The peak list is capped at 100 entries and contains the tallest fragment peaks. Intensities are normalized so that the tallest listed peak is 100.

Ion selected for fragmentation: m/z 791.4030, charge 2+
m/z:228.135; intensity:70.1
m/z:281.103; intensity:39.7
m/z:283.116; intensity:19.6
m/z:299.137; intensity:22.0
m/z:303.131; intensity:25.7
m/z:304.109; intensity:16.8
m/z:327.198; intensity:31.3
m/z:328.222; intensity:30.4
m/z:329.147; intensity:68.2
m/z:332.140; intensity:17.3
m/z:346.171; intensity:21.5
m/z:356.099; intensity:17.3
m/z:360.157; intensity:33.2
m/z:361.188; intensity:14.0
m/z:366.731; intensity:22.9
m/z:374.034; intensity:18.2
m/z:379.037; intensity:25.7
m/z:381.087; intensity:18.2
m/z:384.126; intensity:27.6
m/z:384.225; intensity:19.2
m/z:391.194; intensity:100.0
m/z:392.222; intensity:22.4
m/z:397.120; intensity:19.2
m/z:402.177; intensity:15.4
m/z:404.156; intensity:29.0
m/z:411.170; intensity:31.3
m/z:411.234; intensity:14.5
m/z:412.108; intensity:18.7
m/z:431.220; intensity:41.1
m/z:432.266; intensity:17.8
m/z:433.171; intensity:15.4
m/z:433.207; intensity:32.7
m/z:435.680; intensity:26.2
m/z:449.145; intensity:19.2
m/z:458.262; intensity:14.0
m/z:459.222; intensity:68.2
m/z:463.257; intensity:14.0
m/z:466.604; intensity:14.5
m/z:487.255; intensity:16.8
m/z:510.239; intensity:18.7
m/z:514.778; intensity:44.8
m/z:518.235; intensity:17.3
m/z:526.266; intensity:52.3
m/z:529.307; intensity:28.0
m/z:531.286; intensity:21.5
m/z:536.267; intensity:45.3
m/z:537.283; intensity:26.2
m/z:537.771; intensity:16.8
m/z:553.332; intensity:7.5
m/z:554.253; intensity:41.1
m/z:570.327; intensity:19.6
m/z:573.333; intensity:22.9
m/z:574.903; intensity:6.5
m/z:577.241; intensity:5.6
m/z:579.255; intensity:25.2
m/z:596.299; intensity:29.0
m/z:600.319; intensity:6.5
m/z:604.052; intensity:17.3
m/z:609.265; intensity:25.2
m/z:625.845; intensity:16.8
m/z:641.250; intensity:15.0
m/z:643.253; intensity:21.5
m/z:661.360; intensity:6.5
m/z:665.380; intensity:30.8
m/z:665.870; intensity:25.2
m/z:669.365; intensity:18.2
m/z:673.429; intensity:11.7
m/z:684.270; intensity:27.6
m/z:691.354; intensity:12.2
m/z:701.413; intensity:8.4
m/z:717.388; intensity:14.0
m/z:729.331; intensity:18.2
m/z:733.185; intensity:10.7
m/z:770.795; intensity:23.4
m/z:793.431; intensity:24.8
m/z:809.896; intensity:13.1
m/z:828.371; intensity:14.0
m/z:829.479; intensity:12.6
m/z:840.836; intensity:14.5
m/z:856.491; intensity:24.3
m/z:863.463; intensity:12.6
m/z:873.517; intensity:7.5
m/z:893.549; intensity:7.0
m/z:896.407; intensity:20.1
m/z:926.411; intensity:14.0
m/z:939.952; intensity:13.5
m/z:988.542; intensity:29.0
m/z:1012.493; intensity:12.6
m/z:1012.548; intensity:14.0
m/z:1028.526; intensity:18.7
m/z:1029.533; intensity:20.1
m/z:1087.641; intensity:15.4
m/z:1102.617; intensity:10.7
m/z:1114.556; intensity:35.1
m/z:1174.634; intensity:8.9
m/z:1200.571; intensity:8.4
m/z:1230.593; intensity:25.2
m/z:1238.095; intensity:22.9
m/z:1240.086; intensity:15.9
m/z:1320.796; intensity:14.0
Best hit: unknown

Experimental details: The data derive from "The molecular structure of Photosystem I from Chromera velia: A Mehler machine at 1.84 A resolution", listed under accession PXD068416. The sample was taken from Chromera velia. The proteins were cleaved with trypsin. Instrument | timsTOF SCP.